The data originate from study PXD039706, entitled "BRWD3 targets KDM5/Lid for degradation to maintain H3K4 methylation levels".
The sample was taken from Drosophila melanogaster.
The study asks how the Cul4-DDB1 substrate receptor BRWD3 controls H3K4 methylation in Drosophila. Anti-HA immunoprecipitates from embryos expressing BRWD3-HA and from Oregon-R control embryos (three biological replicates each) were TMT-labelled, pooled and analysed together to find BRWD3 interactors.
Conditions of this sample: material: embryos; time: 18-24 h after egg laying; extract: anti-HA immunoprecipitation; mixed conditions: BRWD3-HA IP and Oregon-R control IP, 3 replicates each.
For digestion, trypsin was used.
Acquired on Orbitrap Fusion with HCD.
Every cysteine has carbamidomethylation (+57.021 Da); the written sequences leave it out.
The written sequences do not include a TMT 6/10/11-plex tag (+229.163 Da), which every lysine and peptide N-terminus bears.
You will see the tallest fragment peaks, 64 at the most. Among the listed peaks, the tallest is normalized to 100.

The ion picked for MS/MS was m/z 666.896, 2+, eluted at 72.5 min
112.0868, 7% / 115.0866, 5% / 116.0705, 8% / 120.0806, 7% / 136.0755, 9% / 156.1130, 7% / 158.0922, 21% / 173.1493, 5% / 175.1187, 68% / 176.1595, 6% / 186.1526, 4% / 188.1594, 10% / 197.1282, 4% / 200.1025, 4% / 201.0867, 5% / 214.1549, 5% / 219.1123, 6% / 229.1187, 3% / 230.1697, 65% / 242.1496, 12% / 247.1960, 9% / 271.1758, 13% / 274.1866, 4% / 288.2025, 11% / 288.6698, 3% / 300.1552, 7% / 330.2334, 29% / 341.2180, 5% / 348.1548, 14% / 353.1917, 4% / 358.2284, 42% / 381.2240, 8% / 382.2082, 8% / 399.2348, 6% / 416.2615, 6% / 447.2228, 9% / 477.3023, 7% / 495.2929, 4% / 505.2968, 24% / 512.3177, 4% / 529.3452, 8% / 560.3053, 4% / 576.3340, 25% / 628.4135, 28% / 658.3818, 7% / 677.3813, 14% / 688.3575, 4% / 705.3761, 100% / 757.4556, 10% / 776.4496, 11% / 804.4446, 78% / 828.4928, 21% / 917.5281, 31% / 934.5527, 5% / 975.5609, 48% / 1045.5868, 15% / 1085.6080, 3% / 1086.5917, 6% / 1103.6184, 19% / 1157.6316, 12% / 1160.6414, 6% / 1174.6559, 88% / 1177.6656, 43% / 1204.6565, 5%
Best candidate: QFAEVLQLR
Confidence: very strong
Alternative assignments: none
Modifications: only the fixed ones
Monoisotopic mass: 1331.7764 Da
Matched intensity: 72%
Backbone bonds with an ion: 8 of 8
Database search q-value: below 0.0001
From protein: Myosin-VIIa (ck, Q9V3Z6)
Position in protein: 857-865
Protein's organism: Drosophila melanogaster
Order taken from the database: none
Explained peaks:
112.0868, 7% imm R-NH3 / 115.0866, 5% unassigned / 116.0705, 8% unassigned / 120.0806, 7% imm F / 136.0755, 9% unassigned / 156.1130, 7% unassigned / 158.0922, 21% y1-NH3 / 173.1493, 5% unassigned / 175.1187, 68% y1 / 176.1595, 6% unassigned / 186.1526, 4% unassigned / 188.1594, 10% unassigned / 197.1282, 4% unassigned / 200.1025, 4% unassigned / 201.0867, 5% internal-AE / 214.1549, 5% internal-LQ-CO / 219.1123, 6% internal-FA / 229.1187, 3% internal-EV / 230.1697, 65% intact tag / 242.1496, 12% internal-LQ / 247.1960, 9% unassigned / 271.1758, 13% y2-NH3 / 274.1866, 4% unassigned / 288.2025, 11% y2 / 288.6698, 3% unassigned / 300.1552, 7% internal-AEV / 330.2334, 29% a1 / 341.2180, 5% internal-VLQ / 348.1548, 14% internal-FAE / 353.1917, 4% unassigned / 358.2284, 42% b1 / 381.2240, 8% unassigned / 382.2082, 8% unassigned / 399.2348, 6% y3-NH3 / 416.2615, 6% y3 / 447.2228, 9% internal-FAEV / 477.3023, 7% a2 / 495.2929, 4% unassigned / 505.2968, 24% b2 / 512.3177, 4% y4-NH3 / 529.3452, 8% y4 / 560.3053, 4% unassigned / 576.3340, 25% b3 / 628.4135, 28% y5 / 658.3818, 7% p-NH3++ / 677.3813, 14% a4 / 688.3575, 4% unassigned / 705.3761, 100% b4 / 757.4556, 10% y6 / 776.4496, 11% a5 / 804.4446, 78% b5 / 828.4928, 21% y7 / 917.5281, 31% b6 / 934.5527, 5% unassigned / 975.5609, 48% y8 / 1045.5868, 15% b7 / 1085.6080, 3% unassigned / 1086.5917, 6% unassigned / 1103.6184, 19% unassigned / 1157.6316, 12% unassigned / 1160.6414, 6% unassigned / 1174.6559, 88% unassigned / 1177.6656, 43% unassigned / 1204.6565, 5% unassigned